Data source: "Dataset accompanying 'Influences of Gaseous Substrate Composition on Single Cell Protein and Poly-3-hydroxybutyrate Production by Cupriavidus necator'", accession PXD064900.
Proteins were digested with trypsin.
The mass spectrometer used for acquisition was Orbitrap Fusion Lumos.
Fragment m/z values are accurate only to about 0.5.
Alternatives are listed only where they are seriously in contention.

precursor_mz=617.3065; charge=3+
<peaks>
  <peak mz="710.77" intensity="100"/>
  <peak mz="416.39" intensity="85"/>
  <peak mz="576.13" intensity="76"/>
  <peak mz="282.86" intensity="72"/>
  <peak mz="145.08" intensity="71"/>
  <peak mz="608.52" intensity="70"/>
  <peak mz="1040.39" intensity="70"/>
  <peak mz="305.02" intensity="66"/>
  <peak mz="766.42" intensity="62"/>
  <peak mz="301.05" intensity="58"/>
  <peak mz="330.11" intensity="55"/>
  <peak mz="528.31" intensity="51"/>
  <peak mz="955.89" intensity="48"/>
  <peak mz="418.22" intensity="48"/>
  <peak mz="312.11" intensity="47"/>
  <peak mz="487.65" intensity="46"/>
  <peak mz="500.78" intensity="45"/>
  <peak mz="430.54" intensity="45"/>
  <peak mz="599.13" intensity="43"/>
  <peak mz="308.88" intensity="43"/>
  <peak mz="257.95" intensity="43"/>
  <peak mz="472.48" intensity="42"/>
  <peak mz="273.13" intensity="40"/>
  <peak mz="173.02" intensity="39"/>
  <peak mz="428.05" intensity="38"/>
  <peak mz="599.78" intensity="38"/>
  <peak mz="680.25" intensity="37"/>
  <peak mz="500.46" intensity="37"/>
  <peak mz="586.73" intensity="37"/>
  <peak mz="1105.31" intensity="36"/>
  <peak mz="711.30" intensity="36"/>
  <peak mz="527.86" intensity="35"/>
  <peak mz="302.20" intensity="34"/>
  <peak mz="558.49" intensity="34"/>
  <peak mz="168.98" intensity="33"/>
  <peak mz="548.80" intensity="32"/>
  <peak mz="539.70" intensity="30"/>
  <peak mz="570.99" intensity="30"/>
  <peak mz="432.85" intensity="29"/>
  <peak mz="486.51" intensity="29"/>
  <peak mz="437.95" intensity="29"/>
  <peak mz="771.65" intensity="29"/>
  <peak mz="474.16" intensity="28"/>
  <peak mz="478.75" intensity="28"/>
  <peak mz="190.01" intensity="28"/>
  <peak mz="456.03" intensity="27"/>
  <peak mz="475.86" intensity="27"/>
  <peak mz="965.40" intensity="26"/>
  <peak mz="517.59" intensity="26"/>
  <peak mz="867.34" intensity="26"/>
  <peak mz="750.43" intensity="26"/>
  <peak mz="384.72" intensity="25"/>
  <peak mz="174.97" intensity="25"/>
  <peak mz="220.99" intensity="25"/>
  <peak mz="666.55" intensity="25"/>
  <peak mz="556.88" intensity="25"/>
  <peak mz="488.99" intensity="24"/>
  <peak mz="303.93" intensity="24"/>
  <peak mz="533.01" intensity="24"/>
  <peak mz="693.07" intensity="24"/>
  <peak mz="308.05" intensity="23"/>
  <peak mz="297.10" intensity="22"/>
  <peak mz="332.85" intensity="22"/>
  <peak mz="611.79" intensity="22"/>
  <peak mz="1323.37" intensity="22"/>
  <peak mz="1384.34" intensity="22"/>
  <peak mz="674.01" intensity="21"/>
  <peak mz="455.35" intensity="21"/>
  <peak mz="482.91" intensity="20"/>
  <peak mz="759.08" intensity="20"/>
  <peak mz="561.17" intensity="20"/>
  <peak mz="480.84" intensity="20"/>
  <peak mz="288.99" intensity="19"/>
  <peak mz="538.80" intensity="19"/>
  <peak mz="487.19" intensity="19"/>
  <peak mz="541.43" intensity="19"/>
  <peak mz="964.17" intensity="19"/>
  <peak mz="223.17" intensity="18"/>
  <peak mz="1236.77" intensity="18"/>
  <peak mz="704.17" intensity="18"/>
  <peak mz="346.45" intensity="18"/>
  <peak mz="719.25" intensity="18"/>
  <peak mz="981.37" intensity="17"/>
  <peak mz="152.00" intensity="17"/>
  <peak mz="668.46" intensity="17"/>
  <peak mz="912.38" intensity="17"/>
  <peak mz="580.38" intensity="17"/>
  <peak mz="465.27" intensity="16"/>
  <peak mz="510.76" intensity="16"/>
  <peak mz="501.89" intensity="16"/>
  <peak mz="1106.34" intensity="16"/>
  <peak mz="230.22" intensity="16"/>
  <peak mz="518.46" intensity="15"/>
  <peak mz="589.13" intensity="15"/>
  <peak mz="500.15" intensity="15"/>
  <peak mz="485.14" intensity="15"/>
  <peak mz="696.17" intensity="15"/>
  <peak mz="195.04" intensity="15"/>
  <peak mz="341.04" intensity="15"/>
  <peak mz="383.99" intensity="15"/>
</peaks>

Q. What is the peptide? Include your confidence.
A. TAGAEPSGNTPAQHAAEIK (confidence 99%)

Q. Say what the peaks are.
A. 710.77 = y14^2; 145.08 = a2; 301.05 = b4; 173.02 = b2; 527.86 = b12^2; 965.40 = b11-H2O; 867.34 = y8; 482.91 = y9^2; 1236.77 = y12; 668.46 = y6; 230.22 = b3; 696.17 = b15^2; 195.04 = y3^2

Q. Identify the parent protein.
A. Probable extra-cytoplasmic solute receptor (H16_A0592, Q0KE31), residues 285 to 303.